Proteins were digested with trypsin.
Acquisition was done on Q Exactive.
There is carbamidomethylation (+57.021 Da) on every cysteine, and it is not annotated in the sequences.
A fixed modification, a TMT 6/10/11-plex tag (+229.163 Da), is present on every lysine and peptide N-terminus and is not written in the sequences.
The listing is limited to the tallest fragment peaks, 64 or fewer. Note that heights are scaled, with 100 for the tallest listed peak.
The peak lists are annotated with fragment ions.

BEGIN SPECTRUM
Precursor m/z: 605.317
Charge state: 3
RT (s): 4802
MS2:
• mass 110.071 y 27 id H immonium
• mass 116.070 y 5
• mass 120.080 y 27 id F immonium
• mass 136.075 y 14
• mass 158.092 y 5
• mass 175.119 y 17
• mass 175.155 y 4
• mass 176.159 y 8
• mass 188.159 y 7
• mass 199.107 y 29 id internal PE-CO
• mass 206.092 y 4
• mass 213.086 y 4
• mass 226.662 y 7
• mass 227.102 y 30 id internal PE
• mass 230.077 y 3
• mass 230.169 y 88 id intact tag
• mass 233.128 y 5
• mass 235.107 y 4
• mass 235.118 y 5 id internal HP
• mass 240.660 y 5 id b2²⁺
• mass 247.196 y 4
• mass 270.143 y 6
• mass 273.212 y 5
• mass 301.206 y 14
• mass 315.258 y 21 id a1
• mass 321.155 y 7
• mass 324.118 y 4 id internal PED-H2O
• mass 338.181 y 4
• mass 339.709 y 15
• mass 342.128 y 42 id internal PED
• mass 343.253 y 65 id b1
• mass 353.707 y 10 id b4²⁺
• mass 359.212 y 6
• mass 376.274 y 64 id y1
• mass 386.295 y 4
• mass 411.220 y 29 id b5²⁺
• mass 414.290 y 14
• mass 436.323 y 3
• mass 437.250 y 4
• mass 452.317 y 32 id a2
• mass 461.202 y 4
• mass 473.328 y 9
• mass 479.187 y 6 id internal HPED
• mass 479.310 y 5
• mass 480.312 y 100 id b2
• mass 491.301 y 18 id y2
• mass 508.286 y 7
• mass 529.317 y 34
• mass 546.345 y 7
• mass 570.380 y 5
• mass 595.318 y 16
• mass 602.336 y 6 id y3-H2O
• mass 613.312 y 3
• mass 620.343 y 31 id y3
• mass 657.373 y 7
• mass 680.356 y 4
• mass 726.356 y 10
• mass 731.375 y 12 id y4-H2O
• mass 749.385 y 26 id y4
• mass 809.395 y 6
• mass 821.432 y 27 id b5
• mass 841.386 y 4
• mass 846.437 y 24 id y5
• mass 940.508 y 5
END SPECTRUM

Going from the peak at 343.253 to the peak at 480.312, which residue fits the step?
The spacing comes out at 137.059. That corresponds to histidine (H), residue mass 137.059.

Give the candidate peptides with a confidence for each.
1) LHPEDFPEEDK (0.99)
Likely co-fragmented peptide: ALDQSDNDMSAVYR (3+), giving 175.119 -> y1, 338.181 -> y2, 414.290 -> b2, 437.250 -> y3, 508.286 -> y4, 529.317 -> b3, 595.318 -> y5, 657.373 -> b4, 726.356 -> y6, 841.386 -> y7